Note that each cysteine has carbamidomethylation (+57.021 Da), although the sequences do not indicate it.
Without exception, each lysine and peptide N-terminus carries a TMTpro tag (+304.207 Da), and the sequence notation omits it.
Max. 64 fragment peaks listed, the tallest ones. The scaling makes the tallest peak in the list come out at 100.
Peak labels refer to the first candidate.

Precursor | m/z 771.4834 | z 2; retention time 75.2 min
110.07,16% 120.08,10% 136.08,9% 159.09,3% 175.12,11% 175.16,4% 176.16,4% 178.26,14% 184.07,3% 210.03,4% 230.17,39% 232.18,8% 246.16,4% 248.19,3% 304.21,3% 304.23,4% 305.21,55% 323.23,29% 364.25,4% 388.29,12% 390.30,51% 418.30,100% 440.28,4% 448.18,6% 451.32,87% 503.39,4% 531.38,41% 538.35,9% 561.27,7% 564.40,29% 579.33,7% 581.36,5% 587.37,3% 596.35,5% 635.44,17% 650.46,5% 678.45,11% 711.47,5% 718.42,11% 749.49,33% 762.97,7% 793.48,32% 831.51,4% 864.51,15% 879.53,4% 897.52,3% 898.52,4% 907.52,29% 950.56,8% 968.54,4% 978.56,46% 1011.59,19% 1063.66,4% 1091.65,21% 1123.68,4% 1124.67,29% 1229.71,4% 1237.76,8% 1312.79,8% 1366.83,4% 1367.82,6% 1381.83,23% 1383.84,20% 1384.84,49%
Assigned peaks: y(1) at 451.32, y(2) at 564.40, y(3) at 635.44, y(4) at 749.49, y(5) at 864.51, y(6) at 1011.59, y(7) at 1124.67, b(1) at 418.30, b(2) at 531.38, b(3) at 678.45, b(4) at 793.48, b(5) at 907.52, b(6) at 978.56, b(7) at 1091.65, a(1) at 390.30, a(2) at 503.39, a(3) at 650.46, a(5) at 879.53, a(6) at 950.56, a(7) at 1063.66, parent-NH3²⁺ at 762.97, internal-FDNA at 448.18, Imm-F at 120.08, cleaved tag at 305.21
Call: ILFDNAIK
Reliability: 99%
Formula: C60[13C]14H122N12[15N]4O18
Calculated mass: 1540.9474 Da
Bonds covered: 7 of 7
From protein: Asparagine synthetase [glutamine-hydrolyzing] (Asns, Q61024)
Protein positions: 237-244
Taxon: Mus musculus

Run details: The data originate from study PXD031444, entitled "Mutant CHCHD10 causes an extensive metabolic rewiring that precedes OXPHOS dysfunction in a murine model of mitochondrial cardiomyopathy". Species of origin: Mus musculus. The proteins were cleaved with trypsin. For these measurements the instrument was Orbitrap Fusion Lumos and fragmentation was done by HCD.